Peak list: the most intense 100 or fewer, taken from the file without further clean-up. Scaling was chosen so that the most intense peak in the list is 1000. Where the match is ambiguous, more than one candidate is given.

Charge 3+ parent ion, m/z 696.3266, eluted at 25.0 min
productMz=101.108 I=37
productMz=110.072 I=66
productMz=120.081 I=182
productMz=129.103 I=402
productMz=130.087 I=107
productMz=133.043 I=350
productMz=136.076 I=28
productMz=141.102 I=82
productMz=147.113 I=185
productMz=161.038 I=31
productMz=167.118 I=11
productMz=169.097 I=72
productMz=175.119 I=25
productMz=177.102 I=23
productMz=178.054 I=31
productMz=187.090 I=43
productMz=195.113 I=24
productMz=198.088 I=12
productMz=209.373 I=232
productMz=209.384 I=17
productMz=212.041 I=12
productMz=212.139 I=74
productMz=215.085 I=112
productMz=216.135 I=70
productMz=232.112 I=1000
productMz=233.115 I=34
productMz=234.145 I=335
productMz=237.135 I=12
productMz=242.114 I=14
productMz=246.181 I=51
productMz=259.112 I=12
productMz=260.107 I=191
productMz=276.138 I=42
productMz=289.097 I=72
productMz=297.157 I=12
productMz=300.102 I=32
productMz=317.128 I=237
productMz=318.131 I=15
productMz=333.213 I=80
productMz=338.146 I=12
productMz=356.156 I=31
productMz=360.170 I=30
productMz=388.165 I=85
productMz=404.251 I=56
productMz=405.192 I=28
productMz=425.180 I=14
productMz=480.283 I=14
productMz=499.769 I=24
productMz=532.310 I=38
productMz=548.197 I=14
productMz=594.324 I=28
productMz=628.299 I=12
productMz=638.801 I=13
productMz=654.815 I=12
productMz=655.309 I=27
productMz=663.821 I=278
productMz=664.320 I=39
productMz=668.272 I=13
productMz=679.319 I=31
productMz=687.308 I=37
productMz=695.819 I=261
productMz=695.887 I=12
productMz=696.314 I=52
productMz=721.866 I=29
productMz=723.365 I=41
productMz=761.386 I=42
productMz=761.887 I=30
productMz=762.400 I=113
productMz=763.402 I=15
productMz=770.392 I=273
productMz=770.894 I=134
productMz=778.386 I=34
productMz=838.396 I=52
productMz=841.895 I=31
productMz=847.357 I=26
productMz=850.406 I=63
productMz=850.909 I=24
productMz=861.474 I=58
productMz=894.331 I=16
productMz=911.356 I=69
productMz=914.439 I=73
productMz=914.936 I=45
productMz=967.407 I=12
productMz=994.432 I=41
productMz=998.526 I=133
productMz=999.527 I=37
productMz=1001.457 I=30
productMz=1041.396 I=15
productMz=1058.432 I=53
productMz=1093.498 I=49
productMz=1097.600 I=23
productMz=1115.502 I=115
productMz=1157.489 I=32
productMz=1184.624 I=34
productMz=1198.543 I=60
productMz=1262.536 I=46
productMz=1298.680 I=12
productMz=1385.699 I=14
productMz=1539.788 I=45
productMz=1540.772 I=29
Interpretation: C(+57.02)VGAC(+57.02)PGSNSVHVTEQGTVK [99%]
PTMs: carbamidomethylation on C1 and carbamidomethylation on C5; Molecular formula: C84H139N27O31S2; Precursor error: +0.4 ppm; Backbone bonds with an ion: 16 of 19; Measured neutral mass: 2085.958 Da
Fragment annotation: 101.108 = immonium K, 110.072 = immonium H, 129.103 = y1-H2O, 130.087 = y1-NH3, 133.043 = a1, 147.113 = y1, 232.112 = a2, 233.115 = a2 13C, 237.135 = int(VH), 242.114 = int(PGS), 246.181 = y2, 260.107 = b2, 289.097 = int(GAC(+57.02)), 317.128 = b3, 318.131 = b3 13C, 356.156 = int(PGSN), 360.170 = a4, 388.165 = b4, 404.251 = y4, 499.769 = y9++, 532.310 = y5, 548.197 = b5, 721.866 = y14++, 761.386 = y15-H2O++, 761.887 = y15-H2O++ 13C, 762.400 = y7, 763.402 = y7 13C, 770.392 = y15++, 770.894 = y15++ 13C, 841.895 = y16-NH3++, 850.406 = y16++, 850.909 = y16++ 13C, 861.474 = y8, 914.439 = y18++, 914.936 = y18++ 13C, 998.526 = y9, 999.527 = y9 13C, 1097.600 = y10, 1184.624 = y11, 1298.680 = y12, 1385.699 = y13, 1539.788 = y15
Further peaks fit a co-eluting peptide: KM(+15.99)NYDENFVSK (2+, m/z 695.82): 234.145 = y2, 276.138 = b2, 333.213 = y3, 480.283 = y4, 594.324 = y5, 668.272 = b5, 723.365 = y6, 838.396 = y7, 911.356 = b7, 1001.457 = y8, 1058.432 = b8, 1115.502 = y9, 1157.489 = b9, 1262.536 = y10

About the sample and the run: Species: Macrostomum lignano. Experimental condition: strain: DV1; material: tail tissue; extract: deglycosylated. The proteins had been digested by trypsin. Recorded with HCD fragmentation (instrument: Q Exactive).